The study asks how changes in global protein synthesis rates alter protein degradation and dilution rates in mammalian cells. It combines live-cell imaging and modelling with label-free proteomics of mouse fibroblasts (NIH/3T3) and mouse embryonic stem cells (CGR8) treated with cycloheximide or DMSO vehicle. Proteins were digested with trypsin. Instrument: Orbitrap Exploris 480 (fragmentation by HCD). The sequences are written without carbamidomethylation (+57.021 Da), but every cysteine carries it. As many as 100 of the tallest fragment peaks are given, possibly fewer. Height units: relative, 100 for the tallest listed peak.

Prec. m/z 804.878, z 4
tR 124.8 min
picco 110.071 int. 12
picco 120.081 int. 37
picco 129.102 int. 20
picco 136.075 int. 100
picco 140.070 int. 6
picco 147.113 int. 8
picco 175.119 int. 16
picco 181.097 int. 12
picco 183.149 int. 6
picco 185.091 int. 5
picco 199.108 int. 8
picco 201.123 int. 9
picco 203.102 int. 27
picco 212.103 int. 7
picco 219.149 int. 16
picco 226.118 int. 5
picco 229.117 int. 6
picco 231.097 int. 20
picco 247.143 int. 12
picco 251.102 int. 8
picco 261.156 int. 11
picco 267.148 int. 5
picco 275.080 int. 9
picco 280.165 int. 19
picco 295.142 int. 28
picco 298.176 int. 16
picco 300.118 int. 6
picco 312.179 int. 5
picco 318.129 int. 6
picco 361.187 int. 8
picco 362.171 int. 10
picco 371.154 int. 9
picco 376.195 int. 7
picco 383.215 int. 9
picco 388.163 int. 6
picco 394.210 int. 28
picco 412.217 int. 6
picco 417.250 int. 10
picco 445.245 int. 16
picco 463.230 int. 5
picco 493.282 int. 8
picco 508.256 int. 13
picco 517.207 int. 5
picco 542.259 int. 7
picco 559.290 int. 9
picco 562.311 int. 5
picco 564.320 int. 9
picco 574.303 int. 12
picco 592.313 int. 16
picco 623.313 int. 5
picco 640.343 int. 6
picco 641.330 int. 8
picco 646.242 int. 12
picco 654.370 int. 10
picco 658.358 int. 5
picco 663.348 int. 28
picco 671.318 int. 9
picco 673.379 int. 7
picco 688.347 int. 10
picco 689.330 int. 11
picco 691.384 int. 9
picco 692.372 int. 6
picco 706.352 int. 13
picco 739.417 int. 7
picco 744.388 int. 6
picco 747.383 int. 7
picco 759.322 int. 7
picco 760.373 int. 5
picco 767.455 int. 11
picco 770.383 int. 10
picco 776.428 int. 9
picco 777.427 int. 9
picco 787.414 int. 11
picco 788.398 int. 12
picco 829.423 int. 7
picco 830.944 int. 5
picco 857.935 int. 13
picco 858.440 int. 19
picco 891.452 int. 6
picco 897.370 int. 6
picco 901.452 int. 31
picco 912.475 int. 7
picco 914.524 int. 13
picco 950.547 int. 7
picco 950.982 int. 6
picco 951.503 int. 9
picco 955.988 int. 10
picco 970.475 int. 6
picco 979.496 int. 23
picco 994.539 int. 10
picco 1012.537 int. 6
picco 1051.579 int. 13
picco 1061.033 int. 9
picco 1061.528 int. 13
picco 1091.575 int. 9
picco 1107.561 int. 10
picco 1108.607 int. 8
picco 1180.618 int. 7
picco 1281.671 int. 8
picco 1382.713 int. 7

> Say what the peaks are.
{"110.07": "immonium H", "120.08": "immonium F", "136.08": "immonium Y", "175.12": "y1", "275.08": "b2", "312.18": "y2", "383.22": "y3", "388.16": "b3", "394.21": "y10 3+", "517.21": "b4", "641.33": "y11 2+", "646.24": "b5", "654.37": "y6", "747.38": "y13-NH3 2+", "759.32": "b6", "767.46": "y7", "829.42": "y14 2+", "857.94": "y15 2+", "858.44": "y15 2+ isotope", "901.45": "y16 2+", "914.52": "y8", "950.98": "y17 2+", "970.48": "y18-H2O 2+", "979.50": "y18 2+", "1051.58": "y9", "1061.03": "y19 2+", "1061.53": "y19 2+ isotope", "1180.62": "y10", "1281.67": "y11", "1382.71": "y12"}

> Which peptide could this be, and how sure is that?
CNLEEISSYYGVSGFQTTEHFLTAVAHR
Assignment confidence: confident